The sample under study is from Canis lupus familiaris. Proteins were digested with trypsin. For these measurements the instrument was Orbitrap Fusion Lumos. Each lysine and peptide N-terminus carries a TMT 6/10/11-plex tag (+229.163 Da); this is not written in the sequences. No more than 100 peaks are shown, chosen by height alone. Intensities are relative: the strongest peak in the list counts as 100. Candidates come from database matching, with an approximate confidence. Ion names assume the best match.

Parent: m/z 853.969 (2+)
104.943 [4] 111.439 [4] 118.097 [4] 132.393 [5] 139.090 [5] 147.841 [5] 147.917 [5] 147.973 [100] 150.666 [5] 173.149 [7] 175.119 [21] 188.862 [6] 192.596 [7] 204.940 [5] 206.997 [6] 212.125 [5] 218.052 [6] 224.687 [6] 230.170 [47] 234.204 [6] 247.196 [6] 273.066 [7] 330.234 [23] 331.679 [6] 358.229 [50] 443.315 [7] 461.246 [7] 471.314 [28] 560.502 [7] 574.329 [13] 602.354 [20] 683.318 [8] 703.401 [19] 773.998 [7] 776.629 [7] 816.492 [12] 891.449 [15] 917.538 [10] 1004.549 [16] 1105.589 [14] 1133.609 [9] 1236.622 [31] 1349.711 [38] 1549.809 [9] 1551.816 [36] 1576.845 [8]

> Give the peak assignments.
- y1 +R, 175.12
- y4 +SQA, 461.25
- y5 +L, 574.33
- y8 +TSE, 891.45
- y10 +TL, 1105.59
- y11 +M, 1236.62
- y12 +L, 1349.71
- b1 +Q, 358.23
- b2 +L, 471.31
- b3 +M, 602.35
- b4 +T, 703.40
- b5 +L, 816.49
- b6 +T, 917.54
- b8 +SE, 1133.61
- a1, 330.23
- a2, 443.32
- intact tag, 230.17

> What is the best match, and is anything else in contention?
QLMTLTSELSQAR, near certain, 99%

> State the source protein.
Ezrin (EZR, A0A8C0NG72), residues 530 to 542.

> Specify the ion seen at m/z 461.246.
m/z 461.246 is labelled y4, which refers to the last 4 residues (SQAR), charge 1+.